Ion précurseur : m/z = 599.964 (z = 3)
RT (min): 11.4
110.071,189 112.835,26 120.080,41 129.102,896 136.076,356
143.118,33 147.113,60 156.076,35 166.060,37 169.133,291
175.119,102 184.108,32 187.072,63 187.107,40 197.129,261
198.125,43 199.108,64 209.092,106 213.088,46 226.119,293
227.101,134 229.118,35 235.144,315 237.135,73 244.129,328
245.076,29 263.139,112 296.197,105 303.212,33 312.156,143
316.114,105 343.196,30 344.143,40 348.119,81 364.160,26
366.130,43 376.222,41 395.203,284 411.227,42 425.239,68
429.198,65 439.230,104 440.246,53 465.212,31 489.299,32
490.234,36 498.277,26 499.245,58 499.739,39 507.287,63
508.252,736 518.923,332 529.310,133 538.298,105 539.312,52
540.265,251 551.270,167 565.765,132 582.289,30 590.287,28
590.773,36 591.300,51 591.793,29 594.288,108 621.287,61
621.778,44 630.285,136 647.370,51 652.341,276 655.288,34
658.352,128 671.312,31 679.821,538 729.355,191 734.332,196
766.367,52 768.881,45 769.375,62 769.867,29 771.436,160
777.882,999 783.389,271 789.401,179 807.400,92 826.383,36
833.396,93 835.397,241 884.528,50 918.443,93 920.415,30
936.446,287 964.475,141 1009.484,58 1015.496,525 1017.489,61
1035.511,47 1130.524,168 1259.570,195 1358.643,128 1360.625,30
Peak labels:
777.882,y13^2
508.252,y8^2
679.821,y11^2
1015.496,y8
136.076,Imm-Y
518.923,y13^3
244.129,b2
226.119,b2-H2O
169.133,int. PV-CO
395.203,y6^2
652.341,y5
783.389,b7
197.129,int. PV
540.265,int. PVVED
835.397,y14^2
1259.570,y10
729.355,y12^2
110.071,Imm-H
789.401,y6
1130.524,y9
312.156,int. DPV
630.285,y10^2
227.101,b2-NH3
565.765,y9^2
1358.643,y11
594.288,parent-NH3^3
296.197,int. PVV
538.298,y4
439.230,y3
175.119,y1
918.443,y7
425.239,int. PVVE
769.375,y13-NH3^2
621.287,y10-H2O^2
499.245,y8-H2O^2
1009.484,b9
440.246,b4
766.367,b7-NH3
213.088,int. DP
768.881,y13-H2O^2
621.778,y10-NH3^2
411.227,int. DPVV
344.143,int. VED
499.739,y8-NH3^2
826.383,y14-H2O^2
229.118,int. VE
671.312,y11-NH3^2
245.076,int. ED
364.160,int. PEH
Candidate: KDPVVEDPEHNVYTR
Est. probability: 99%
Chemical formula: C78H120N22O27 | Calculated mass: 1796.8693 Da | Cleavages seen: 13 of 14 | Order taken from the database: Y13-T14
Another precursor seems to contribute: YVEC[Carbamidomethyl]SALTQK, 2+, precursor 599.79. Ions: y1 147.113, b2 263.139, y3 376.222, y6 647.370, y7 807.400, y8 936.446, y9 1035.511

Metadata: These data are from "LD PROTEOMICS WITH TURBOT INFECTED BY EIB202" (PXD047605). Organism(s): Scophthalmus maximus. Experimental condition: material: liver lipid droplets; time: 48 hours post-injection; treatment: PBS injection (control). Proteins were cut into peptides with trypsin. Fragmentation: HCD; instrument: Q Exactive HF.